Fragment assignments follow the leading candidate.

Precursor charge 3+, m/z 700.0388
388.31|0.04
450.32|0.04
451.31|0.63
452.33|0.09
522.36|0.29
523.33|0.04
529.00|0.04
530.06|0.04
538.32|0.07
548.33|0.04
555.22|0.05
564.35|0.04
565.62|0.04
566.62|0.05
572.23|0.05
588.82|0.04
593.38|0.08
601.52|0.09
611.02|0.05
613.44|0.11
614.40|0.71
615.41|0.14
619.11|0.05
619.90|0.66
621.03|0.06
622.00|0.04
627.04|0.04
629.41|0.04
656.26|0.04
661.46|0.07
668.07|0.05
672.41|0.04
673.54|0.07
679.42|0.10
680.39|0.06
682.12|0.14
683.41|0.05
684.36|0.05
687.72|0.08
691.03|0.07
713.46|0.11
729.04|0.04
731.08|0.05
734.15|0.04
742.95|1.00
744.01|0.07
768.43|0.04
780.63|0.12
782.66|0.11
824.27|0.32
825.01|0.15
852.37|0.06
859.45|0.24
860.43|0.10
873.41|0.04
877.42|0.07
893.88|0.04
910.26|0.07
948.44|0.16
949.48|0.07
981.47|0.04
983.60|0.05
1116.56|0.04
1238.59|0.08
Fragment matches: 451.31 is y1, 614.40 is y2, 713.46 is y3, 852.37 is b5, 981.47 is b6, 1238.59 is b8, 619.90 is b8(2+), 742.95 is b10(2+), 824.27 is y11(2+) or b11(2+), 615.41 is y2 13C
Shortlist:
* [TMTpro]-FGDLDEQEFVYK[TMTpro] (0.99)
Mass error: +1.4 ppm
Order not fixed by the main ion series: F1-D5, Q7-E8

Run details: Sample: Homo sapiens. The protein sample was treated with trypsin for digestion. The mass spectrometer used was Orbitrap Eclipse, with CID as the fragmentation method. MS2 resolution: low (0.5 m/z tolerance).